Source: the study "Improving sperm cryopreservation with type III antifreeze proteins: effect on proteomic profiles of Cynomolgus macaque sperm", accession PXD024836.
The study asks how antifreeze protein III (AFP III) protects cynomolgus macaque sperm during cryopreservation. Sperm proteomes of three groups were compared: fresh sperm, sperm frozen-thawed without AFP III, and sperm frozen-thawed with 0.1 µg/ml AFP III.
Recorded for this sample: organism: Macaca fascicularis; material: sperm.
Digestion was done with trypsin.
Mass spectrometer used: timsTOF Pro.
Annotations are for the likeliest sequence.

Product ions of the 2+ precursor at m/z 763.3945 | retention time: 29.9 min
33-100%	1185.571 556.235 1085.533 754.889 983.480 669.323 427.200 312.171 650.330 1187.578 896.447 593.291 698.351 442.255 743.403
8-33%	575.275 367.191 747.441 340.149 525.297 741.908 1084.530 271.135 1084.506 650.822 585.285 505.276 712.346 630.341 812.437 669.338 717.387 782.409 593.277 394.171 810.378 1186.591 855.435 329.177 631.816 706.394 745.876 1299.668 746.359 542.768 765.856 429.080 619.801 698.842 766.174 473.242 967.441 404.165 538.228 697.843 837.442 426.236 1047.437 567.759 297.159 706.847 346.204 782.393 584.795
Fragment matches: 312.171 y2+ | 329.177 int NIT | 427.200 y3+ | 525.297 b5-H2O+ | 538.228 y4-H2O+ | 542.768 y9++ | 593.291 y10++ | 630.341 b6+ | 669.323 y5+ | 697.843 y12-H2O++ | 706.847 y12++ | 754.889 p-NH3++ | 782.409 y6+ | 896.447 y7+ | 983.480 y8+ | 1084.530 y9+ | 1185.571 y10+
Call: LNITTSNLIEDHR
Certainty: near certain
Mods: none | Formula: C64H108N20O23 | Mass error: -9.9 ppm | Matched intensity: 38% | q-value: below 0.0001 | Observed mass: 1524.774 Da